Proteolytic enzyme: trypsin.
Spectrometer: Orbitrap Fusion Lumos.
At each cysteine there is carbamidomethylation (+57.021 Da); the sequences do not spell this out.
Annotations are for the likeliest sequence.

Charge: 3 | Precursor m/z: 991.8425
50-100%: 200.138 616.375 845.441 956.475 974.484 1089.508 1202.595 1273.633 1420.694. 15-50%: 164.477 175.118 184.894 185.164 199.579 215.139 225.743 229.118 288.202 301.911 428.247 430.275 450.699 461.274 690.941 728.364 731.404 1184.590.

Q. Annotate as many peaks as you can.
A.
175.118	y(1)
200.138	b(2)
229.118	int(ID)
288.202	y(2)
428.247	b(4)
430.275	y(4)
616.375	y(6)
731.404	y(7)
845.441	y(8)
956.475	y(9)-18
974.484	y(9)
1089.508	y(10)
1184.590	y(11)-18
1202.595	y(11)
1273.633	y(12)
1420.694	y(13)

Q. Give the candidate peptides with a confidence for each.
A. AKIDSIFDHKIDGIFALDENDSVAALR, probability 99%